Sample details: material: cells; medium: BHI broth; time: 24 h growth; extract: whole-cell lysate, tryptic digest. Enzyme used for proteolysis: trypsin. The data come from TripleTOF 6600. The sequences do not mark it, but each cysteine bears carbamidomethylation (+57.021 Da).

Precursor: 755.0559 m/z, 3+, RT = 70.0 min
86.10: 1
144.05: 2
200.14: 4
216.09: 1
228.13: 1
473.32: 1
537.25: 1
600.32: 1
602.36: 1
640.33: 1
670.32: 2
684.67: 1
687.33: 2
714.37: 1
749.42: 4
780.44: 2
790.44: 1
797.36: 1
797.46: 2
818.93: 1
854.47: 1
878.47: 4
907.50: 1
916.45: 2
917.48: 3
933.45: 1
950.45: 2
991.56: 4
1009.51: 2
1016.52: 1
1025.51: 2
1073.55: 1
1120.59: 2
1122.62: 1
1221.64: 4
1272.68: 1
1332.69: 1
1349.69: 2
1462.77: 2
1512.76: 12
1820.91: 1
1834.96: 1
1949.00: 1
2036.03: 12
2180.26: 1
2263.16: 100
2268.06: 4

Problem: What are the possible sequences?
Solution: NLSQDDKLQTELEFEGKLR
How sure: secure
Also possible: n/a

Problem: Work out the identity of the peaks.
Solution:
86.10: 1 immonium L/I
144.05: 2 n/a
200.14: 4 a2
216.09: 1 n/a
228.13: 1 b2
473.32: 1 y4
537.25: 1 n/a
600.32: 1 n/a
602.36: 1 y5
640.33: 1 n/a
670.32: 2 n/a
684.67: 1 n/a
687.33: 2 n/a
714.37: 1 n/a
749.42: 4 n/a
780.44: 2 n/a
790.44: 1 n/a
797.36: 1 n/a
797.46: 2 n/a
818.93: 1 n/a
854.47: 1 n/a
878.47: 4 y7
907.50: 1 n/a
916.45: 2 n/a
917.48: 3 n/a
933.45: 1 n/a
950.45: 2 n/a
991.56: 4 y8
1009.51: 2 y17-H2O++
1016.52: 1 n/a
1025.51: 2 n/a
1073.55: 1 n/a
1120.59: 2 y9
1122.62: 1 n/a
1221.64: 4 y10
1272.68: 1 n/a
1332.69: 1 y11-NH3
1349.69: 2 y11
1462.77: 2 y12
1512.76: 12 n/a
1820.91: 1 y15
1834.96: 1 n/a
1949.00: 1 y16
2036.03: 12 y17
2180.26: 1 n/a
2263.16: 100 precursor
2268.06: 4 n/a

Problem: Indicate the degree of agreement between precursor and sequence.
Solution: Expected m/z 755.0570; deviation -1.5 ppm.

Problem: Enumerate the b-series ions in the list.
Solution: b2.

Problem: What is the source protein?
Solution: Transcriptional regulator MvaT, P16 subunit (mvaT, A0A379IHY5), residues 49 to 67 (not unique: other genes encoding it, 10).